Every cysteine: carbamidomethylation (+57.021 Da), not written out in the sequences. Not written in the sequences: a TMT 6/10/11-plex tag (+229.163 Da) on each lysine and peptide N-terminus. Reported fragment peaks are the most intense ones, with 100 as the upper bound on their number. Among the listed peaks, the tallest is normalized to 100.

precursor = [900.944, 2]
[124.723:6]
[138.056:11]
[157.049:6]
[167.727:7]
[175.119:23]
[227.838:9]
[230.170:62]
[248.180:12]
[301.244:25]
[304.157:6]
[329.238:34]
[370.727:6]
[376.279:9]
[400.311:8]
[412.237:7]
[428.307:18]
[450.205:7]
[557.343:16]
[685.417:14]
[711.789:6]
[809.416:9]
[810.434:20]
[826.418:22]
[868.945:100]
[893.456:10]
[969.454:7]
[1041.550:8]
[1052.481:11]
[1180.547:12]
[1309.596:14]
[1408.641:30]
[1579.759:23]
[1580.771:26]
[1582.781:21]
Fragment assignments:
175.119 → y1
304.157 → y2
809.416 → y6
969.454 → y7
329.238 → b1
428.307 → b2
557.343 → b3
685.417 → b4
450.205 → y3-NH3
1052.481 → y8-CH4SO
1180.547 → y9-CH4SO
301.244 → a1
400.311 → a2
868.945 → precursor-CH4SO++
230.170 → tag ion
Peptide call: VVEQM(ox)CITQYER
Confidence: 99%
Formula: C73[13C]4H126N19[15N]O25S2
Calculated mass: 1799.8749 Da
Matched intensity: 58%
Backbone bonds with an ion: 8 of 11
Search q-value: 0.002
Source protein: Major prion protein (PRNP, P04156)
Position in protein: 209-220
Taxon: Homo sapiens
Observed mass: 1799.873 Da
Order not shown by the fragments: I7-Y10

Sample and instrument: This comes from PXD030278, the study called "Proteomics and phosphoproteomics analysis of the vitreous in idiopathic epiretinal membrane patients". organism=Homo sapiens. The sample: material: vitreous humor. The protease here was trypsin. Which instrument and fragmentation? Orbitrap Exploris 480 and HCD.